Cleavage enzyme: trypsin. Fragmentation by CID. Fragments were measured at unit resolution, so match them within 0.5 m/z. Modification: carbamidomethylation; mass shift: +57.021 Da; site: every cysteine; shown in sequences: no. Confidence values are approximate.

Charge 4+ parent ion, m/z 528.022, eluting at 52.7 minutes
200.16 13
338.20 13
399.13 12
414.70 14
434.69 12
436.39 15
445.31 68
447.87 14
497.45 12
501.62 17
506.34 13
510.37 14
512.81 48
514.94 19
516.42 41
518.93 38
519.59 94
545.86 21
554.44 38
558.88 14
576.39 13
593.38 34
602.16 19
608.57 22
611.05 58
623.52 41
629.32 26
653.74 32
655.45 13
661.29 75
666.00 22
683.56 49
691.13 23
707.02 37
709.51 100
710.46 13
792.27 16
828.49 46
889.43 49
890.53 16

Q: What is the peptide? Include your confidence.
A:
* KIVDHVSDVNLPYTEHSR 99%

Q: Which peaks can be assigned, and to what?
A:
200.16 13 y3++
338.20 13 none
399.13 12 y3
414.70 14 none
434.69 12 none
436.39 15 none
445.31 68 y7++
447.87 14 b8++
497.45 12 b9++
501.62 17 none
506.34 13 y13+++
510.37 14 none
512.81 48 none
514.94 19 none
516.42 41 none
518.93 38 none
519.59 94 none
545.86 21 none
554.44 38 b10++
558.88 14 y9++
576.39 13 b5-NH3
593.38 34 b5
602.16 19 none
608.57 22 y10++
611.05 58 b11++
623.52 41 y16+++
629.32 26 y5
653.74 32 none
655.45 13 none
661.29 75 y17+++
666.00 22 y11++
683.56 49 none
691.13 23 none
707.02 37 none
709.51 100 y12++
710.46 13 none
792.27 16 y6
828.49 46 none
889.43 49 y7
890.53 16 y7 M+1

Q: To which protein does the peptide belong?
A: Capsular polysaccharide synthesis enzyme CapG (capG, A0A0H3K5M7), residues 135 to 152.

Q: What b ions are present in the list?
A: b5, b8, b9, b10 and b11.

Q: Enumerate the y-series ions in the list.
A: y3, y5, y6, y7, y9, y10, y11, y12, y13, y16 and y17.